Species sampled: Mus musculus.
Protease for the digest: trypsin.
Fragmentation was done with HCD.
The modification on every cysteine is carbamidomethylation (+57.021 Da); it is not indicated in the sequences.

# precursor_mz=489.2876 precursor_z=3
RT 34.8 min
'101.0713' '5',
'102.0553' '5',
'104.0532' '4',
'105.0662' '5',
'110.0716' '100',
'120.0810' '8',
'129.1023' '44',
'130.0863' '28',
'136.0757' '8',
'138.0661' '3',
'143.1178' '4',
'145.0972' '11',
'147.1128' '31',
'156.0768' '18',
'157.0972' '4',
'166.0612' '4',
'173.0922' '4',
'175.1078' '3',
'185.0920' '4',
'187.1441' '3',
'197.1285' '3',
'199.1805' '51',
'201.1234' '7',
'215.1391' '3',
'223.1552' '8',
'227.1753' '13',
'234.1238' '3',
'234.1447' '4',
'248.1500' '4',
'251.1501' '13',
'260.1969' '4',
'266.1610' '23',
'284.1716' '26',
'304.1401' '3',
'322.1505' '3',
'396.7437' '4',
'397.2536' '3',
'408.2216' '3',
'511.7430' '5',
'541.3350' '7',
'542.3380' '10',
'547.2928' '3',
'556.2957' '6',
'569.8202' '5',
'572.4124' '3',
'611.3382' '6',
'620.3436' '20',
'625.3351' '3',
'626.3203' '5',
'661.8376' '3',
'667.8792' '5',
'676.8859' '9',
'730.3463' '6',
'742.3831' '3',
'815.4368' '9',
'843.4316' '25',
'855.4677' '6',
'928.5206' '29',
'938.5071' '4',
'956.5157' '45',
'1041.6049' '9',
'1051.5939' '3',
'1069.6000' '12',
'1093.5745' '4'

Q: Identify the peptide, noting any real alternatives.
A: ILTTEGRNALIHK
Reliability: high, 99%

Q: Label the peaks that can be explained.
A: immonium E at 102.0553, immonium H at 110.0716, y1-H2O at 129.1023, y1-NH3 at 130.0863, y1 at 147.1128, internal LT-CO at 187.1441, internal LT-H2O at 197.1285, a2 at 199.1805, internal LT at 215.1391, internal IH-CO at 223.1552, b2 at 227.1753, internal IH at 251.1501, y2-H2O at 266.1610, y2 at 284.1716, y3 at 397.2536, y10²⁺ at 569.8202, y11-H2O²⁺ at 611.3382, y11²⁺ at 620.3436, y12-H2O²⁺ at 667.8792, y12²⁺ at 676.8859, a9 at 928.5206, b9-H2O at 938.5071, b9 at 956.5157, a10 at 1041.6049, b10-H2O at 1051.5939, b10 at 1069.6000

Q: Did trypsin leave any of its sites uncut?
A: The sequence shows 1: after R7.

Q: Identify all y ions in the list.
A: y1, y2, y3, y10, y11 and y12.